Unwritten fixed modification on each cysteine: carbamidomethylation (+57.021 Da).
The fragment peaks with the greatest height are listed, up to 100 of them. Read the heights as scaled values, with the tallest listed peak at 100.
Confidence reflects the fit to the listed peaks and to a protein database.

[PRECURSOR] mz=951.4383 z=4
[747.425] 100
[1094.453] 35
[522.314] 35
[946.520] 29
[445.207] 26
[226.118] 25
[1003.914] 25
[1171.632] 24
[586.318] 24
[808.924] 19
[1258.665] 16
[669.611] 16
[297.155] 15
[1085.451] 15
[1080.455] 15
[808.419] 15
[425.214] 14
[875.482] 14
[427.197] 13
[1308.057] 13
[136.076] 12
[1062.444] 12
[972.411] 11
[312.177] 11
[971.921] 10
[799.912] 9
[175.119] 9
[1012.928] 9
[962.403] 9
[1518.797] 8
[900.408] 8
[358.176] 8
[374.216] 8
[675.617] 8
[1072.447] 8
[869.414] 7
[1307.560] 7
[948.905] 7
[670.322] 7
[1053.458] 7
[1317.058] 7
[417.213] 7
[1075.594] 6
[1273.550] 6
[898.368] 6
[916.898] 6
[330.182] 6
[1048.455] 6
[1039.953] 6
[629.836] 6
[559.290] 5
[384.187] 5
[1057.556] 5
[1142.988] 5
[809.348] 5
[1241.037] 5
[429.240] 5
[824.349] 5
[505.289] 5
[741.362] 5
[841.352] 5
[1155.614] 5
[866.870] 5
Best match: SSEPVREDSSGM(ox)HHENQTYPPYSPQAQPQPIHR (confidence 90%)
Modified residues: oxidation on M12 | Elemental formula: C161H240N50O56S | Mass error: +1.3 ppm | From protein: Tight junction protein 1 (TJP1, Q07157)
Peaks accounted for:
- imm Y, 136.076
- y1+, 175.119
- PQ internal, 226.118
- PQA internal, 297.155
- y2+, 312.177
- YPP internal, 358.176
- y6++, 374.216
- b7-H2O++, 384.187
- PQAQ internal, 425.214
- PPYS internal, 445.207
- y4-NH3+, 505.289
- y4+, 522.314
- y10++, 586.318
- y11++, 629.836
- PPYSPQ internal, 670.322
- b18+++, 675.617
- y6+, 747.425
- y14-NH3++, 799.912
- y14++, 808.419
- y14++ iso1, 808.924
- b15++, 841.352
- y7+, 875.482
- b16++, 898.368
- b8+, 900.408
- y8+, 946.520
- b17++, 962.403
- b18-H2O++, 1003.914
- b18++, 1012.928
- y9-NH3+, 1057.556
- b19-H2O++, 1085.451
- b19++, 1094.453
- b20++, 1142.988
- y10+, 1171.632
- y11+, 1258.665

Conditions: Sample: Homo sapiens. Recorded for this sample: clinical group: histologically normal; time: fetal; material: ovary; extract: basic reversed-phase peptide fractionation; method: basic reversed-phase fractionation, LTQ Orbitrap Elite; fraction: 15. Proteolytic enzyme: trypsin. Fragmentation = HCD.